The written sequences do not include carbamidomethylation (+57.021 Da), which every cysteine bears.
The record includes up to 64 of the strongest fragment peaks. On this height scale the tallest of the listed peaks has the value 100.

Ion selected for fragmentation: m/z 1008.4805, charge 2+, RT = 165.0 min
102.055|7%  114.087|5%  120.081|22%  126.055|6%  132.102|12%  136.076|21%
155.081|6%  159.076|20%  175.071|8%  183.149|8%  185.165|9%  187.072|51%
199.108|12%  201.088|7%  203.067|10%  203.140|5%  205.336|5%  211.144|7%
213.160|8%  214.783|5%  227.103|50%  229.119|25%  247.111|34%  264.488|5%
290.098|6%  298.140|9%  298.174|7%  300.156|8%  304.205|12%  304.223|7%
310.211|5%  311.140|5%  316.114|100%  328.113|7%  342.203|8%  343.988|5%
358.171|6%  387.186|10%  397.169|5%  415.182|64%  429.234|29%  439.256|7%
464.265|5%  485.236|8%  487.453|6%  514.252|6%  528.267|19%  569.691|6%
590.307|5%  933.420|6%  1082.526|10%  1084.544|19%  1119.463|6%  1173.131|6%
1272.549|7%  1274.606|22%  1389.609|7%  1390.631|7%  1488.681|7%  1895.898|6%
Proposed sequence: DAEVIVDWRPLDDALDSS (prob. 0.90)
Mods: none; Formula: C87H134N22O33; Monoisotopic mass: 2014.9484 Da; Error: -1.0 ppm; Matched intensity: 52%; Bond coverage: 6 of 17; Organism: Homo sapiens; Measured neutral mass: 2014.946 Da
Ion assignments: {"imm. E": 102.055, "a(2)": 159.076, "y(2)-H2O": 175.071, "PL-CO internal": 183.149, "VI-CO internal": 185.165, "b(2)": 187.072, "AE internal": 201.088, "DS internal": 203.067, "PL internal": 211.144, "VI internal": 213.160, "EV internal": 229.119, "y(3)-H2O": 290.098, "AEV internal": 300.156, "b(3)": 316.114, "EVI internal": 342.203, "a(4)": 387.186, "b(4)-H2O": 397.169, "b(4)": 415.182, "b(5)": 528.267, "b(9)": 1084.544, "y(11)": 1274.606}

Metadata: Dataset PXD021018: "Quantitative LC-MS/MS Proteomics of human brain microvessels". The origin of the sample is Homo sapiens. Digest: trypsin. The peptide ions were fragmented by HCD; the mass spectrometer was Q Exactive HF.